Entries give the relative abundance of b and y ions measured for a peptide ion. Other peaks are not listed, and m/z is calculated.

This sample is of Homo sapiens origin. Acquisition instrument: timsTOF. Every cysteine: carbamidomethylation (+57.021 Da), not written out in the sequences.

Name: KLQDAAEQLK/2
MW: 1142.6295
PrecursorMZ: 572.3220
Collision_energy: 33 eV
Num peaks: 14
370.245 55 b3
388.255 100 y3
485.272 73 b4
517.298 67 y4
556.309 82 b5
588.335 67 y5
627.346 48 b6
659.372 36 y6
756.389 65 b7
774.399 73 y7
884.447 39 b8
902.458 70 y8
997.531 15 b9
1015.542 35 y9

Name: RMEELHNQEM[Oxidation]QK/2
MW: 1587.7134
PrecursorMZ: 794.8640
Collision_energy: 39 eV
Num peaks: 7
422.207 61 y3
546.234 11 b4
551.249 59 y4
659.318 71 b5
679.308 56 y5
793.351 100 y6
796.377 89 b6

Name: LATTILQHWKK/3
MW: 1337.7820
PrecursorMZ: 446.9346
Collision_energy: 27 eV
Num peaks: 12
461.287 29 y3
476.790 45 y7++
500.308 32 b5
527.314 49 y8++
577.838 46 y9++
598.346 51 y4
613.356 62 y10++
726.405 100 y5
839.489 19 y6
952.573 39 y7
1053.620 27 y8
1064.589 25 b9

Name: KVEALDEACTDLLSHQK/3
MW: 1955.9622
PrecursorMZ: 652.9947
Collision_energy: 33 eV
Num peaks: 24
306.677 62 y5++
357.213 13 b3
363.219 51 y6++
393.206 12 b7++
412.230 100 y3
420.732 59 y7++
428.724 78 b8++
471.256 61 y8++
499.262 41 y4
541.334 55 b5
551.271 63 y9++
612.346 28 y5
656.361 54 b6
673.319 55 b12++
725.430 46 y6
765.367 47 y13++
785.404 39 b7
840.457 49 y7
856.441 56 b8
914.941 57 y16++
941.505 35 y8
1016.472 50 b9
1101.536 33 y9
1232.546 43 b11

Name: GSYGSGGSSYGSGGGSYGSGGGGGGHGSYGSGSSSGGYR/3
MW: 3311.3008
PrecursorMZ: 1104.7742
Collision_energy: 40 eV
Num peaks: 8
452.178 100 b5
509.199 90 b6
626.289 60 y6
653.253 40 b8
1047.401 53 b12
1221.513 27 y13
1402.562 45 y33++
1503.099 63 y36++

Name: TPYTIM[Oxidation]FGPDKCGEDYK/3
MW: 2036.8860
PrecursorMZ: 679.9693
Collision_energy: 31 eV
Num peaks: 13
362.171 68 b3
463.219 55 b4
556.240 100 y9++
611.267 60 y5
723.338 55 b6
771.298 33 y6
788.345 78 y13++
807.352 78 b14++
838.868 54 y14++
864.866 58 b15++
920.400 53 y15++
927.428 11 b8
1014.420 47 y8

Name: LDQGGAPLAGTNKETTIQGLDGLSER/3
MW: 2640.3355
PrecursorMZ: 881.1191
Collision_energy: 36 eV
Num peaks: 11
391.194 48 y3
487.749 50 y9++
504.278 47 y4
561.299 71 y5
676.326 81 y6
789.410 91 y7
846.432 49 y8
880.452 100 b10
881.453 59 y16++
898.463 51 b18++
974.490 38 y9

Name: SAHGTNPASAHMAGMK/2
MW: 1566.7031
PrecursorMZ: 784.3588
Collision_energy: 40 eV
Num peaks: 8
278.153 88 y2
568.247 89 b6
674.311 96 y6
745.348 49 y7
832.380 61 y8
894.406 100 b10
1000.470 72 y10
1162.506 47 b12

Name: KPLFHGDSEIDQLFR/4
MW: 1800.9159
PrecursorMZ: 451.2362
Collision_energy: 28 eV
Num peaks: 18
322.187 100 y2
340.698 43 b6++
398.211 36 b7++
435.271 24 y3
441.727 44 b8++
486.307 34 b4
504.261 32 y8++
506.248 61 b9++
562.790 60 b10++
563.330 29 y4
623.366 5 b5
678.357 28 y5
680.388 49 b6
684.333 58 b12++
795.415 29 b7
882.447 58 b8
1011.489 32 b9
1124.573 40 b10

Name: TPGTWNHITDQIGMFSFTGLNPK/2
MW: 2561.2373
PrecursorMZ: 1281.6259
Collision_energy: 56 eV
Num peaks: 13
358.208 75 y3
528.314 100 y5
543.256 18 b5
629.362 27 y6
776.430 55 y7
794.358 43 b7
863.462 30 y8
907.442 8 b8
1008.490 14 b9
1010.531 84 y9
1141.571 17 y10
1198.593 36 y11
1311.677 6 y12

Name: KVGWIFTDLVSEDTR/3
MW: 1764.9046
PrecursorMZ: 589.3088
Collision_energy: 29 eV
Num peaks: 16
276.167 92 y2
304.138 96 y5++
391.194 65 y3
471.271 61 b4
520.236 32 y4
584.355 39 b5
607.268 87 y5
623.845 100 b11++
706.337 80 y6
731.424 43 b6
819.412 54 y14++
832.472 40 b7
934.448 69 y8
947.499 55 b8
1060.583 80 b9
1159.651 41 b10

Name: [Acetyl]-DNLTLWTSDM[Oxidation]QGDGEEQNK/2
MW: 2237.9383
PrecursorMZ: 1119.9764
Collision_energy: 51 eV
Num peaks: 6
518.257 100 y4
647.299 66 y5
704.321 68 y6
819.348 32 y7
876.369 63 y8
1004.428 10 y9